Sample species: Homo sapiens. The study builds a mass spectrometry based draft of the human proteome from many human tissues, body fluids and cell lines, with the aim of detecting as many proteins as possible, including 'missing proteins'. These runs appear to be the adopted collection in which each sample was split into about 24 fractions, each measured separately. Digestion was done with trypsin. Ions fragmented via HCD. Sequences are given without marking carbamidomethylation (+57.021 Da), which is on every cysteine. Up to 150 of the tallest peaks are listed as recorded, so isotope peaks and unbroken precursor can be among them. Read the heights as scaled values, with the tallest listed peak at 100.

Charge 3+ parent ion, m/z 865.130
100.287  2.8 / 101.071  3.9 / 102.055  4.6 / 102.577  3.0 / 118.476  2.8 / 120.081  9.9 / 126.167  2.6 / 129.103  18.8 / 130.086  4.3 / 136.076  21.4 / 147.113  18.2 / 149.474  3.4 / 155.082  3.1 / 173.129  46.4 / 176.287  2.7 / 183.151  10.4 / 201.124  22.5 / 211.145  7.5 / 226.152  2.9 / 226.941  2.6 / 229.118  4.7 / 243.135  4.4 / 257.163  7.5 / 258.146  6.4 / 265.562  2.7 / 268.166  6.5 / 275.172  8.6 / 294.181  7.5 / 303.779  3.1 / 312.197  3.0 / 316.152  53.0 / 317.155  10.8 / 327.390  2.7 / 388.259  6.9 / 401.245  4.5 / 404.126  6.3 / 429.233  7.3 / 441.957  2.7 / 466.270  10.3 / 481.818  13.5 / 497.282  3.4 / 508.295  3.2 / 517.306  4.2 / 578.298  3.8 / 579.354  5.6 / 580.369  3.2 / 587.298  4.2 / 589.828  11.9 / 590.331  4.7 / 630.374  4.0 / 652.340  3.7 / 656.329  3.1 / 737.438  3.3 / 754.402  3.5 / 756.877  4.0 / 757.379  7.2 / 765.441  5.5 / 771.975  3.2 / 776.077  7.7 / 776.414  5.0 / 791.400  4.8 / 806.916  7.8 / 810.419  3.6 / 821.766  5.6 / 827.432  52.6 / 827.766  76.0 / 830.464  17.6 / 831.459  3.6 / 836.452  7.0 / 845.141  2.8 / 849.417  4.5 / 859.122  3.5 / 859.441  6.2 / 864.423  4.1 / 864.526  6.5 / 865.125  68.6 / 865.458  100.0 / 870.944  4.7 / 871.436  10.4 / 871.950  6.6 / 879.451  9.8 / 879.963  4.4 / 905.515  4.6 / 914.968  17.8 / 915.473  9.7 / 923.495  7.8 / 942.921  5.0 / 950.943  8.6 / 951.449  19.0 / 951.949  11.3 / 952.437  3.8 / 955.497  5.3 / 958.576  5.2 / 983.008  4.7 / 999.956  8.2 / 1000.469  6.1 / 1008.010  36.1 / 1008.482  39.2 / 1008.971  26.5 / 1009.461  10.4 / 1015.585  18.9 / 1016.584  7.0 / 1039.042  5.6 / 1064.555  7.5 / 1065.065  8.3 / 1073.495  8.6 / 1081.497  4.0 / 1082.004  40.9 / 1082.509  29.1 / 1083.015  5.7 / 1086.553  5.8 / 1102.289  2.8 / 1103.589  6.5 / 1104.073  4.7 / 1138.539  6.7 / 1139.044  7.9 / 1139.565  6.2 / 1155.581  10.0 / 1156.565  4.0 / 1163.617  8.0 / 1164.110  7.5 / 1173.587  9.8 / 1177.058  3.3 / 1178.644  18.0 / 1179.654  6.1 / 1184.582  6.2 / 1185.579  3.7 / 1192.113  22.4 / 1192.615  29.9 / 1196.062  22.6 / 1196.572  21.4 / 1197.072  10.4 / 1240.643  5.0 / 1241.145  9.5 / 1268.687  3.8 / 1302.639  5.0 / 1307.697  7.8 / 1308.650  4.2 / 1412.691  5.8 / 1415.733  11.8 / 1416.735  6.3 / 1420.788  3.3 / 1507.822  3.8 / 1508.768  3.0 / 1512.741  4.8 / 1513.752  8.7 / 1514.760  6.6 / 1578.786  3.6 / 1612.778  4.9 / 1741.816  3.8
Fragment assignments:
m/z 147.113: y1 +K
m/z 275.172: y2 +Q
m/z 388.259: y3 +I
m/z 517.306: y4 +E
m/z 630.374: y5 +L
m/z 830.464: y7 +AE
m/z 958.576: y8 +K
m/z 1015.585: y9 +G
m/z 508.295: y9 2+
m/z 1178.644: y10 +Y
m/z 589.828: y10 2+
m/z 1307.697: y11 +E
m/z 1420.788: y12 +L
m/z 1507.822: y13 +S
m/z 754.402: y13 2+
m/z 879.451: y15 2+ +SY
m/z 914.968: y16 2+ +A
m/z 1008.010: y17 2+ +W
m/z 1064.555: y18 2+ +L
m/z 1163.617: y20 2+ +PT
m/z 776.077: y20 3+
m/z 1192.113: y21 2+ +G
m/z 1240.643: y22 2+ +P
m/z 211.145: b2 +LP
m/z 268.166: b3 +G
m/z 466.270: b5 +PT
m/z 579.354: b6 +L
m/z 765.441: b7 +W
m/z 836.452: b8 +A
m/z 923.495: b9 +S
m/z 1086.553: b10 +Y
m/z 1173.587: b11 +S
m/z 1415.733: b13 +LE
m/z 1578.786: b14 +Y
m/z 1039.042: b19 2+
m/z 129.103: y1-H2O
m/z 130.086: y1-NH3
m/z 257.163: y2-H2O
m/z 258.146: y2-NH3
m/z 827.432: y14-NH3 2+
m/z 870.944: y15-NH3 2+
m/z 1155.581: b11-H2O
m/z 1268.687: b12-H2O
m/z 183.151: a2
m/z 737.438: a7
m/z 859.122: prec-H2O 3+
m/z 859.441: prec-NH3 3+
m/z 865.125: prec 3+
m/z 155.082: int PG
m/z 173.129: int SL-CO
m/z 201.124: int SL
m/z 243.135: int LE
m/z 101.071: Q immonium
m/z 102.055: E immonium
m/z 136.076: Y immonium
m/z 590.331: y10 2+ 13C
m/z 776.414: y20 3+ 13C
m/z 865.458: prec 3+ 13C
m/z 915.473: y16 2+ 13C
m/z 1016.584: y9 13C
m/z 1065.065: y18 2+ 13C
m/z 1164.110: y20 2+ 13C
m/z 1179.654: y10 13C
m/z 1192.615: y21 2+ 13C
m/z 1241.145: y22 2+ 13C
m/z 1416.735: b13 13C
Peptide candidates: {"LPGPTLWASYSLEYGKAELEIQK": 0.99}
Modified residues: none
Chemical formula: C121H185N27O36
Theoretical neutral mass: 2592.3476 Da
Intensity explained: 54%
Bond coverage: 20 of 22
Source protein: Adenine phosphoribosyltransferase (APRT, P07741)
Neutral mass: 2592.368 Da
Order not shown by the fragments: P4-T5, A17-E18